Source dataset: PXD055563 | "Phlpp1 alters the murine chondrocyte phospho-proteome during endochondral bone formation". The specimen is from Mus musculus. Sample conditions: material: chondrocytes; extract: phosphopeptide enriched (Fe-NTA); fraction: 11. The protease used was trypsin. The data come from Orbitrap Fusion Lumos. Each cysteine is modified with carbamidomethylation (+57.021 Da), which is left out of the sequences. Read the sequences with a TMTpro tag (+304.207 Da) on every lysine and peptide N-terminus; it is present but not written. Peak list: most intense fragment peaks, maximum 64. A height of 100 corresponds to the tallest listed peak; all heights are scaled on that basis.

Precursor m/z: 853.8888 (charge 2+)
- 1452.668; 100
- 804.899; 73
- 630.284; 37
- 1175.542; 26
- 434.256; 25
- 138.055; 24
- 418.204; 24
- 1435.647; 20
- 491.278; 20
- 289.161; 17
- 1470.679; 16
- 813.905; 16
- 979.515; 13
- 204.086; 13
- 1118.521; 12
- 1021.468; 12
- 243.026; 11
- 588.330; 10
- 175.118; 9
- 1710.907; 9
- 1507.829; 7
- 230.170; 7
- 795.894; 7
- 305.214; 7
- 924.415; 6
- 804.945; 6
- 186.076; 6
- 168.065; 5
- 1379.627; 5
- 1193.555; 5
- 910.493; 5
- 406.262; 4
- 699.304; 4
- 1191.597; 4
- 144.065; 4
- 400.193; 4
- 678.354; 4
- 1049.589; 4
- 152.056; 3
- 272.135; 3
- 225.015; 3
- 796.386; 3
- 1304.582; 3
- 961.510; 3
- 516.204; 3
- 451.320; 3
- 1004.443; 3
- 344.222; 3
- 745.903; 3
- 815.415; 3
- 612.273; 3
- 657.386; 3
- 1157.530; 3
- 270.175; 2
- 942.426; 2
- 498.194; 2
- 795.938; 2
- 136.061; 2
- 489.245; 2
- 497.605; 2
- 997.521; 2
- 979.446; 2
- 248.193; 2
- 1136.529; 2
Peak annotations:
y1+	175.118
y2-NH3+	272.135
y2+	289.161
cleaved tag	305.214
y3-H2O+	400.193
a1+	406.262
y3+	418.204
b1+	434.256
b2+	491.278
y4-NH3+	516.204
b3+	588.330
y5-H2O+	612.273
y5+	630.284
y6-H3PO4+	699.304
prec-H3PO4++	804.899
b6+	910.493
y8-H3PO4+	924.415
b7-H3PO4+	979.515
y9-H3PO4+	1021.468
y10-H3PO4+	1118.521
y11-H3PO4+	1175.542
b9-H3PO4+	1191.597
Peptide: EGPPPQS[Phospho]PDENR
Confidence in the match: 0.99
Other candidates: none
Molecular formula: C62[13C]7H109N18[15N]2O28P
Calculated mass: 1705.7633 Da
Precursor mass error: -0.2 ppm
Matched intensity: 49%
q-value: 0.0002
Protein match: E3 ubiquitin-protein ligase RLIM (Rlim, Q9WTV7)
Neutral mass: 1705.763 Da
Stretches of unproven order: P4-Q6, P8-D9